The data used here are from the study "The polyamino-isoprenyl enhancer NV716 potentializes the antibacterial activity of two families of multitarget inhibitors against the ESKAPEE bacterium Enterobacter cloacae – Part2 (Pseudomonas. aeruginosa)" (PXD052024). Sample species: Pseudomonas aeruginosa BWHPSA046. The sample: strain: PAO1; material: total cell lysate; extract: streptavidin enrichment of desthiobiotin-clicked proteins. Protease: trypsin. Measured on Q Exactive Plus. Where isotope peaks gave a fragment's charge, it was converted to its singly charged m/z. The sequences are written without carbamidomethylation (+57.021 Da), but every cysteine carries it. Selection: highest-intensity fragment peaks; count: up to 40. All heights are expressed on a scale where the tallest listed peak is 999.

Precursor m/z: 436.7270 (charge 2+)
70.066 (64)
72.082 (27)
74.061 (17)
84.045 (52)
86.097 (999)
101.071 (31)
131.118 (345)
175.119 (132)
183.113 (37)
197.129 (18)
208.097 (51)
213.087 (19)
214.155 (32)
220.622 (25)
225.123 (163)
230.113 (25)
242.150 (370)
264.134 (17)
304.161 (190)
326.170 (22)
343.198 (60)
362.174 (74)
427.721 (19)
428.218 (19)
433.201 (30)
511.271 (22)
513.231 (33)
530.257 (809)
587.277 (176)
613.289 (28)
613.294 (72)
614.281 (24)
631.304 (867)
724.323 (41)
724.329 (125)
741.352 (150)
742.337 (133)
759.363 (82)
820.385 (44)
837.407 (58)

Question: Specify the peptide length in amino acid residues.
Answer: It has 7 residues.

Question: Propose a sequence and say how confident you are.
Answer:
1. LQTPEER | 99%

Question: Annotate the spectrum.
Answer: [(175.119, "y1"), (304.161, "y2"), (433.201, "y3"), (530.257, "y4"), (631.304, "y5"), (759.363, "y6"), (242.150, "b2"), (343.198, "b3"), (513.231, "y4-NH3"), (613.294, "y5-H2O"), (614.281, "y5-NH3"), (741.352, "y6-H2O"), (742.337, "y6-NH3"), (225.123, "b2-NH3"), (326.170, "b3-NH3"), (214.155, "a2"), (427.721, "parent-H2O++"), (428.218, "parent-NH3++"), (230.113, "int. QT"), (70.066, "imm P"), (74.061, "imm T"), (84.045, "imm E-H2O"), (86.097, "imm L/I"), (101.071, "imm Q")]

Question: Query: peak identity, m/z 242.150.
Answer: m/z 242.150 is due to b2, that is, the first 2 residues (LQ), charge 1+.